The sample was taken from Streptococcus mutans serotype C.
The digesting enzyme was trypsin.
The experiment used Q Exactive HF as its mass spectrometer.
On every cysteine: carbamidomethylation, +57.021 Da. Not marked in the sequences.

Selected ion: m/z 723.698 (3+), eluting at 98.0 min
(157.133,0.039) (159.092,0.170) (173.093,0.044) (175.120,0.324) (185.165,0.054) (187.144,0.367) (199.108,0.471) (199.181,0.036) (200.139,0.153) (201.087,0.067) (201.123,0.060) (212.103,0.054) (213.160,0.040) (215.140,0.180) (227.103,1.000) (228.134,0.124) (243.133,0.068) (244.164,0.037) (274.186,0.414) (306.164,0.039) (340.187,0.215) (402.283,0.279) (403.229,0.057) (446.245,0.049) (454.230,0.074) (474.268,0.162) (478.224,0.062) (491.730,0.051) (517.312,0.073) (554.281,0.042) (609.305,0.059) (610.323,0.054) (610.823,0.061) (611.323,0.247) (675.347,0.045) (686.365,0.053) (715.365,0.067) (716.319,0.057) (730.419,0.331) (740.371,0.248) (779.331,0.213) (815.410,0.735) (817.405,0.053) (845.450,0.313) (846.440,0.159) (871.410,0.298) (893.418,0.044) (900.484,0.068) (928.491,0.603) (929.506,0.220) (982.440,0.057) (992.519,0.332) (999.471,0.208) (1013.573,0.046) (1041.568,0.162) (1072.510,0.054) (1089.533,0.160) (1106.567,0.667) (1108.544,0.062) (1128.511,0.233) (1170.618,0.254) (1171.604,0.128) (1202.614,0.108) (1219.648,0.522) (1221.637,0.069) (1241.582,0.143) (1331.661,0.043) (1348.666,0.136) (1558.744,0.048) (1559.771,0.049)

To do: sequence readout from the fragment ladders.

Taking the precursor at m/z 723.698 with its charge of 3+, we get a neutral mass of 2168.072 Da.

y ions: C-terminus first, starting mass water plus a proton (19.018):
y1 175.120: +156.102 = R
y2 274.186: +99.066 = V
y3 403.229: +129.043 = E
y4 474.268: +71.039 = A
y5 611.323: +137.055 = H
y6 740.371: +129.048 = E
y7 871.410: +131.039 = M
y8 999.471: +128.061 = Q
y9 1128.511: +129.040 = E
y10 1241.582: +113.071 = L/I
Step from the final y ion to the whole peptide (MH+): 927.50 = unidentified residues

b ladder (N-terminus first), start = proton (1.007):
b? 686.365: +685.358 = unidentified residues
b? 815.410: +129.045 = E
b? 928.491: +113.081 = L/I
b? 1041.568: +113.077 = L/I
b? 1170.618: +129.050 = E
b? 1558.744: +388.126 = unidentified residues

Sequence with mass gaps: [gap 685.358]ELLEQMEHAEVR. Read L as L or I.

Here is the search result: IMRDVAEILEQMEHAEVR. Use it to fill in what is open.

Gap 685.358 -> IMRDVA (685.358)
Total: 2168.072 Da calculated, 2168.072 Da from the precursor.

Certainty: 0.99
Peak labels: 175.12 y1, 274.19 y2, 403.23 y3, 474.27 y4, 611.32 y5, 306.16 y5++, 740.37 y6, 871.41 y7, 999.47 y8, 1128.51 y9, 1241.58 y10, 201.12 b3++, 686.37 b6, 815.41 b7, 928.49 b8, 1041.57 b9, 1170.62 b10, 715.37 b12++, 1558.74 b13, 982.44 y8-NH3, 491.73 y8-NH3++